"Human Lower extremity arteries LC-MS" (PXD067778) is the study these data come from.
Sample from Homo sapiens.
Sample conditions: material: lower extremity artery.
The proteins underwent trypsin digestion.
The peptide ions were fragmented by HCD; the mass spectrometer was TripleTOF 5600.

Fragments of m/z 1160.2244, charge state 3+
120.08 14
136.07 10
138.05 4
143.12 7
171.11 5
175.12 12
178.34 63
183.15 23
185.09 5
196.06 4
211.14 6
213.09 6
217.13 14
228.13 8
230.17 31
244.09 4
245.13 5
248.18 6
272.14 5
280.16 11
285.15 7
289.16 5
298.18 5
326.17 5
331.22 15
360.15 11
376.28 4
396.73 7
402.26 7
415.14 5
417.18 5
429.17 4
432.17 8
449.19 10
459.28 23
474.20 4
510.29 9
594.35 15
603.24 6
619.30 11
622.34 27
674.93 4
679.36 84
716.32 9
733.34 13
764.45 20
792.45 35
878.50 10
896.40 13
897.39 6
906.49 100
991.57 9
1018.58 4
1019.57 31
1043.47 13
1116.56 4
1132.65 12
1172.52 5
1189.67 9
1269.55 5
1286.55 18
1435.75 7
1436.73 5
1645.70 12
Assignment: (+229.16)-TAGYGINILGMDPLSTPFDNEFYNGLC(+57.02)NR - 0.99
Modified residues: a TMT 6/10/11-plex tag on the N-terminus and carbamidomethylation on C27
Formula: C151[13C]4H233N38[15N]O48S2
Calculated monoisotopic mass: 3477.6536 Da
Backbone bonds with an ion: 21 of 28
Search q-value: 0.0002
Protein's organism: Homo sapiens
Order not fixed by the main ion series: M11-D12, P13-T16, P17-D19, G25-L26
Annotation:
mz,ion
120.08,immonium F
136.07,immonium Y
143.12,internal GI-CO
171.11,internal GI
175.12,y1
183.15,internal PL-CO
185.09,internal DP-CO
211.14,internal PL
213.09,internal DP
217.13,internal PF-CO
228.13,internal IN
230.17,tag ion
244.09,internal NE
245.13,internal PF
272.14,y2-NH3
280.16,internal PLS-H2O
285.15,internal GIN
289.16,y2
298.18,internal PLS
326.17,internal DPL
331.22,b1
360.15,internal PFD
402.26,b2
417.18,internal LGMD
432.17,y3-NH3
449.19,y3
459.28,b3
474.20,internal PFDN
594.35,a4
603.24,internal PFDNE
619.30,y5
622.34,b4
679.36,b5
716.32,y6-NH3
733.34,y6
764.45,a6
792.45,b6
878.50,a7
896.40,y7
906.49,b7
991.57,a8
1019.57,b8
1043.47,y8
1132.65,b9
1172.52,y9
1189.67,b10
1286.55,y10
1435.75,b12
1645.70,y13